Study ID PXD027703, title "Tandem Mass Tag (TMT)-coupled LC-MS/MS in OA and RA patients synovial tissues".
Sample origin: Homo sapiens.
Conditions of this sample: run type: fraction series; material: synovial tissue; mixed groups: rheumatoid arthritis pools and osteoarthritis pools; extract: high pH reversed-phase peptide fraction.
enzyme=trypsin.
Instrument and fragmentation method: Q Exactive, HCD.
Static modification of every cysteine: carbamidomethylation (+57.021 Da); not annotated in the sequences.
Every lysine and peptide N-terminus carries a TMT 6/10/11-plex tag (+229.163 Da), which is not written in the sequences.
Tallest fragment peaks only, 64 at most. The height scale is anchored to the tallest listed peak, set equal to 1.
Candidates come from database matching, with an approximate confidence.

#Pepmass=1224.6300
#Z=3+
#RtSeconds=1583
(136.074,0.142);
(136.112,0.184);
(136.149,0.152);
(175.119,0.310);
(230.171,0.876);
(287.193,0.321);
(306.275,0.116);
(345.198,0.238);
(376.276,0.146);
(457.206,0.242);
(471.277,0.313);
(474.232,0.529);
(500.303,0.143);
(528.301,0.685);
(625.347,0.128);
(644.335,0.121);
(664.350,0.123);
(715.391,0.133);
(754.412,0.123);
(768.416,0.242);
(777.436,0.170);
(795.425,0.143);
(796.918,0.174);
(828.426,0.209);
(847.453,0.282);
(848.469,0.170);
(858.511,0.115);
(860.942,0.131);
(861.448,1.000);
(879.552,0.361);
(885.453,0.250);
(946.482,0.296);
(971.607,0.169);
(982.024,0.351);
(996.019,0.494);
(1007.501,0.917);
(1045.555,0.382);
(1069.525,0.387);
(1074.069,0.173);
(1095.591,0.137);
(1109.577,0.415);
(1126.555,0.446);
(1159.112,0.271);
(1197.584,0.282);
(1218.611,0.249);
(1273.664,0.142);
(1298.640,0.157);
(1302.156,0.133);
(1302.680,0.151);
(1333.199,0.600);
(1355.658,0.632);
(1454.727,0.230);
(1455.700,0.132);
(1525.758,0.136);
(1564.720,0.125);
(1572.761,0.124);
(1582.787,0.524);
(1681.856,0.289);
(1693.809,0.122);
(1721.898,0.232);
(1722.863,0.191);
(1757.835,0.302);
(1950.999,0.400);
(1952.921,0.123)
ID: GPSGPP(ox)GPDGNKGEP(ox)GVVGAVGTAGPSGPSGLP(ox)GER
Probability: 70%
Measured neutral mass: 3670.868 Da
Explained peaks: 175.119 y1+, 474.232 y4+, 644.335 y6+, 828.426 y8+, 885.453 y9+, 1069.525 y11+, 1126.555 y12+, 1197.584 y13+, 1298.640 y14+, 1355.658 y15+, 1454.727 y16+, 1525.758 y17+, 1582.787 y18+, 1681.856 y19+, 1950.999 y22+, 1333.199 y27++, 287.193 b1+, 471.277 b3+, 528.301 b4+, 625.347 b5+, 795.425 b7+, 1007.501 b9+, 768.416 b12++, 796.918 b13++, 1721.898 b14+, 861.448 b14++, 946.482 b16++, 996.019 b17++, 1045.555 b18++, 1074.069 b19++, 1109.577 b20++, 1159.112 b21++, 1273.664 b24++, 1302.156 b25++, 457.206 y4-NH3+, 500.303 a4+, 1218.611 parent-H2O+++, 230.171 tag ion